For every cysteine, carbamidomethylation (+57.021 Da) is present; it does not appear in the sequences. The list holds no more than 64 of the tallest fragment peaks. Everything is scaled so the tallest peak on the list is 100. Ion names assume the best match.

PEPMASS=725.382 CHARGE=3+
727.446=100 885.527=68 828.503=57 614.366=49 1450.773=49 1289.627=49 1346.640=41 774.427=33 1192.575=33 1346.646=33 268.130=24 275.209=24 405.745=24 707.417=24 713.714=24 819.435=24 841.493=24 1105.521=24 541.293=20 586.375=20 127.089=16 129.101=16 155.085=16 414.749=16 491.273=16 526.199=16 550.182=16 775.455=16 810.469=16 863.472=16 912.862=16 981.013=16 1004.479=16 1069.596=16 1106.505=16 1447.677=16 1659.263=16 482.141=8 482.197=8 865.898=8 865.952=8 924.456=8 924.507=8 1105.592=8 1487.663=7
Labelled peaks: 275.21 is y(2) +KK | 491.27 is y(4) +TD | 774.43 is y(7) +SPV | 1004.48 is y(9) +DD | 1105.52 is y(10) +T | 1192.58 is y(11) +S | 1289.63 is y(12) +P | 1346.65 is y(13) +G | 1447.68 is y(14) +T | 924.46 is y(18)++ | 614.37 is b(6) | 727.45 is b(7) +L | 828.50 is b(8) +T | 414.75 is b(8)++ | 885.53 is b(9) +G | 1069.60 is b(11) +PS | 129.10 is y(1)-H2O | 810.47 is b(8)-H2O | 405.75 is b(8)-H2O++
Suggested sequence: VRASSLLTGPSTDDSPVTDKK [confident, 99%]
Modified residues: none
Molecular formula: C91H156N26O35
Theoretical neutral mass: 2173.1226 Da
Share of listed intensity explained: 57%
Order not shown by the fragments: V1-A3, S4-L6, S15-V17, T18-D19

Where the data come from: The sample: organism: Schwanniomyces etchellsii; strain: CECT 11406; material: yeast cells. The peptides result from digestion with trypsin. The mass spectrometer used for acquisition was TripleTOF 6600+.